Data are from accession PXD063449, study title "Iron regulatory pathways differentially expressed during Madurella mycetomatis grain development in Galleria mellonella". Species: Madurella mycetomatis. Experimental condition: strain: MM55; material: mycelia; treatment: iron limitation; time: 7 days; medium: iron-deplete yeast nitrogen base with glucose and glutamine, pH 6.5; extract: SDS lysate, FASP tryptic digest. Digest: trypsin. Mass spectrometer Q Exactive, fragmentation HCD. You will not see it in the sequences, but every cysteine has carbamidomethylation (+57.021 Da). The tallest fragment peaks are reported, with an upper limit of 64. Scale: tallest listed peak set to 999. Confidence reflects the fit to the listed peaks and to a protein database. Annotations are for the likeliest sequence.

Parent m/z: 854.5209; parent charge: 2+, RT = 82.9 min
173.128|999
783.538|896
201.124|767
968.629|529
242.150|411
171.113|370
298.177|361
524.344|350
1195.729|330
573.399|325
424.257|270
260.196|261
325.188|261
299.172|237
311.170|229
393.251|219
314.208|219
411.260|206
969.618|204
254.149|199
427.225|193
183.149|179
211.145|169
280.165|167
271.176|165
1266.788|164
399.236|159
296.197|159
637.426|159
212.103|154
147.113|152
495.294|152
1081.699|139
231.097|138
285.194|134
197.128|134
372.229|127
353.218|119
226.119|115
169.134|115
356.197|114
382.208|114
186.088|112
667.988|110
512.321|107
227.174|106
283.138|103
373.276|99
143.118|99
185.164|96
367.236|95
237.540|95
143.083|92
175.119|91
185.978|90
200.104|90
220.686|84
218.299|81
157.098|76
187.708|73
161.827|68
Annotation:
147.113  y1
260.196  y2
373.276  y3
573.399  y5
783.538  y7
968.629  y9
1081.699  y10
1195.729  y12
1266.788  y13
201.124  b2
314.208  b3
296.197  b3-H2O
353.218  b4-H2O
424.257  b5-H2O
495.294  b6-H2O
173.128  a2
143.083  internal-AA
143.118  internal-LG-CO
171.113  internal-LG
183.149  internal-PL-CO
186.088  internal-GQ
200.104  internal-GAA
211.145  internal-PL
226.119  internal-QP
227.174  internal-LL
242.150  internal-LGA
280.165  internal-PLS-H2O
298.177  internal-PLS
299.172  internal-IGQ
411.260  internal-PLSL
524.344  internal-PLSLL
637.426  internal-PLSLLL
Proposed sequence: TVLGAAGGIGQPLSLLLK
Confidence in the match: firm
Also possible: nothing close
Mods: none
Error: -1.3 ppm
Matched intensity: 70%
Backbone bonds with an ion: 11 of 17
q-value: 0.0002
From protein: Malate dehydrogenase (MMYC01_200579, A0A175WGL9)
Residues: 23-40
Taxon: Madurella mycetomatis
Observed mass: 1707.027 Da
Peptide ends: one end was not made by the enzyme
Stretches of unproven order: T1-V2, G4-A5, G10-Q11, P12-L13, S14-L15